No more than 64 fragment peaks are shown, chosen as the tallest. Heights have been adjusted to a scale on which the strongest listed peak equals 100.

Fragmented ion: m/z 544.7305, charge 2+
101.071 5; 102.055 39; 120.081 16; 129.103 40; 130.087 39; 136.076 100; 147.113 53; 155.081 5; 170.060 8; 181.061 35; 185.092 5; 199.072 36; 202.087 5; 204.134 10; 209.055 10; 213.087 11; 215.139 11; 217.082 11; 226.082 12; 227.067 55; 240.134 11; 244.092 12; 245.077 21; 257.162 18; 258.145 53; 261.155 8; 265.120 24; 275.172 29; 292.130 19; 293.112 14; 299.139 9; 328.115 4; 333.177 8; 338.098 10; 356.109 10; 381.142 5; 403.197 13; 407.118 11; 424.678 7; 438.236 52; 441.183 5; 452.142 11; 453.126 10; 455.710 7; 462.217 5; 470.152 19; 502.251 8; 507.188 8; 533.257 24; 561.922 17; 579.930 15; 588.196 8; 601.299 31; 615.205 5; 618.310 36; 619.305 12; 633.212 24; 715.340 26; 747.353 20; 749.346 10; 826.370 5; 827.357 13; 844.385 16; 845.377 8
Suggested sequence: EDENYYQK, probability 99%
Molecular formula: C47H65N11O19
Precursor mass error: +0.6 ppm
Bond coverage: 6 of 7
Protein: Nostrin (NOSTRIN, Q8IVI9)
Protein positions: 183-190
Organism: Homo sapiens
Precursor neutral mass: 1087.446 Da
Ions assigned: 101.071 immonium Q, 102.055 a1, 129.103 y1-H2O, 130.087 y1-NH3, 136.076 immonium Y, 147.113 y1, 217.082 a2, 226.082 internal EN-H2O, 227.067 b2-H2O, 244.092 internal EN, 245.077 b2, 257.162 y2-H2O, 258.145 y2-NH3, 275.172 y2, 292.130 internal YQ, 356.109 b3-H2O, 438.236 y3, 470.152 b4-H2O, 601.299 y4, 633.212 b5-H2O, 715.340 y5, 826.370 y6-H2O, 827.357 y6-NH3, 844.385 y6

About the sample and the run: Organism: Homo sapiens. The sample: material: colorectal tissue, microdissected cells (FFPE); clinical group: normal mucosa. Digestion protease: trypsin. Which fragmentation method? HCD.